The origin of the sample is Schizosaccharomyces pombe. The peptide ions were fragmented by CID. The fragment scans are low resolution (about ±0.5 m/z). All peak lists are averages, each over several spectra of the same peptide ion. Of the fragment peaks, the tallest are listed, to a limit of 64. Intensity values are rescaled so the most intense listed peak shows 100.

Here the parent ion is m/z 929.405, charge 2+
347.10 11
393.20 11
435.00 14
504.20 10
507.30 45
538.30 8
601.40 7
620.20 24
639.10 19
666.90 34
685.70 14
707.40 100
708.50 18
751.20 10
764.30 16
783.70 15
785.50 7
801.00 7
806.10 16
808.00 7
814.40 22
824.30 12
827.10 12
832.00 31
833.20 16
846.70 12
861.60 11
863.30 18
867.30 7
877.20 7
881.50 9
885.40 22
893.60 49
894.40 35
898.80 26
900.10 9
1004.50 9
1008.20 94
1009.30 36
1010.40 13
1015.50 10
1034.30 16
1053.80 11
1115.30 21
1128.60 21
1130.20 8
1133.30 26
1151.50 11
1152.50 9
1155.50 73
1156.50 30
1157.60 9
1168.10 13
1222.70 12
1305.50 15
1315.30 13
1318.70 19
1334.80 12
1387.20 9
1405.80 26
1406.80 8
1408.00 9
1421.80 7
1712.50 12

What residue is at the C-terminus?
The residue is lysine (K).

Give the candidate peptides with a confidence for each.
EYC(cam)SYFDSVSLC(cam)LSK
How sure: 0.99

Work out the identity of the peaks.
y3 at 347.10, b3-18 at 435.00, y4 at 507.30, y5 at 620.20, y6 at 707.40, y6+i at 708.50, y13(2+) at 783.70, y8 at 893.60, y8+i at 894.40, y9 at 1008.20, y9+i at 1009.30, b8-18 at 1034.30, b9 at 1151.50, b9+i at 1152.50, y10 at 1155.50, y10+i at 1156.50, y11 at 1318.70, y12 at 1405.80, y12+i at 1406.80

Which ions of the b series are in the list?
b9.

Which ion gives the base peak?
The ion at m/z 707.40 is y6, corresponding to the last 6 residues (SLCLSK), charge 1+.

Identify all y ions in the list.
y3, y4, y5, y6, y8, y9, y10, y11, y12 and y13.

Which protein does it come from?
Probable low-specificity L-threonine aldolase (gly1, O13940), residues 212 to 226.